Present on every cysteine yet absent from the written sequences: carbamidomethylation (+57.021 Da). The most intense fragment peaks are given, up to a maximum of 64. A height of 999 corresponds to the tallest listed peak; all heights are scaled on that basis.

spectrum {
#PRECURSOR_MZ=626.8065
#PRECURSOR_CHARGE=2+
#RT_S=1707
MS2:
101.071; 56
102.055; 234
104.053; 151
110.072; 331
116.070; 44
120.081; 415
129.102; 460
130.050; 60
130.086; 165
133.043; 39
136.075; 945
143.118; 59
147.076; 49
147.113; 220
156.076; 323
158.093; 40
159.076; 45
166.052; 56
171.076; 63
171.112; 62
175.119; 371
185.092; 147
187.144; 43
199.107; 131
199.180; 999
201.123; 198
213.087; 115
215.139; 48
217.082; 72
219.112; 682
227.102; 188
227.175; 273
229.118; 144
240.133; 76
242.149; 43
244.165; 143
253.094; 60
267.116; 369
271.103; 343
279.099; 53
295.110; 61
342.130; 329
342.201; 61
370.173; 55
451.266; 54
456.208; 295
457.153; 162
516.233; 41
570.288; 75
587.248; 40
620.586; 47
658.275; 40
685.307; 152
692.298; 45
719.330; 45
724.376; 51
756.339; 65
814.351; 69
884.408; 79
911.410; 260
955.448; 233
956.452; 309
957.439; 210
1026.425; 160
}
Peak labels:
mz,ion
156.076,y1 +H
271.103,y2 +D
370.173,y3 +V
570.288,y5 +IS
685.307,y6 +D
814.351,y7 +E
911.410,y8 +P
456.208,y8(2+)
1026.425,y9 +D
227.175,b2 +LL
342.201,b3 +D
253.094,y2-H2O
199.180,a2
342.130,internal-DPE
457.153,internal-DPED
102.055,immonium E
110.072,immonium H
Peptide call: LLDPEDISVDH (prob. 99%)
Mods: none; Formula: C54H85N13O21; Theoretical neutral mass: 1251.5983 Da; Error: +0.1 ppm; Protein match: Spectrin beta chain, non-erythrocytic 1 (SPTBN1, Q01082); Organism: Homo sapiens; Residues whose order the peaks leave open: I7-S8

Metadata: The analysed material came from Homo sapiens. Sample details: run type: fraction series; material: post-mortem brain tissue; clinical group: dementia; fraction: ERLIC fraction 17. Fragmentation = HCD.